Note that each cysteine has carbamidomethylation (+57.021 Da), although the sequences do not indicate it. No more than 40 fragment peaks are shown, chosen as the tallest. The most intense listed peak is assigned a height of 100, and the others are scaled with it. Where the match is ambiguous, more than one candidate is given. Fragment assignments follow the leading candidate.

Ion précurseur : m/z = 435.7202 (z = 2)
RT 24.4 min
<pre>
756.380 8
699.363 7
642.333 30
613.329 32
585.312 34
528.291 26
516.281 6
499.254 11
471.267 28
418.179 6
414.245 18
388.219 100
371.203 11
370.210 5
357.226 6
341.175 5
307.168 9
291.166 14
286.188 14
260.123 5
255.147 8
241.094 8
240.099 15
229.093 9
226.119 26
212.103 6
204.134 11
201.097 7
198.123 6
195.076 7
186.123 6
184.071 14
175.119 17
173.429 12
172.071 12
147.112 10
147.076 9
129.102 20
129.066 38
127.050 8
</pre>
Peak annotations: 147.11 y1 +K, 204.13 y2 +G, 291.17 y3 +S, 388.22 y4 +P, 516.28 y5 +Q, 613.33 y6 +P, 307.17 y6(2+), 129.10 y1-H2O, 186.12 y2-H2O, 370.21 y4-H2O, 499.25 y5-NH3, 240.10 b2-H2O
Best hit: EQPQPSGK - 99%
Mods: none
Chemical formula: C36H59N11O14
Error: +1.8 ppm
Intensity explained: 38%
Backbone bonds with an ion: 6 of 7
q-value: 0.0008
Taxon: Homo sapiens
Observed mass: 869.426 Da
Order not fixed by the main ion series: E1-Q2

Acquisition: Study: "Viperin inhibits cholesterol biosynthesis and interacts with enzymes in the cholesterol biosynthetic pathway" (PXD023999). Derived from Homo sapiens. Sample details: strain: HEK293T; material: cells; genotype: 3x-FLAG-viperin overexpression; treatment: anti-FLAG pull-down; extract: anti-FLAG immunoprecipitation. Digest: trypsin. Fragmentation was carried out by HCD, with Orbitrap Fusion as the instrument.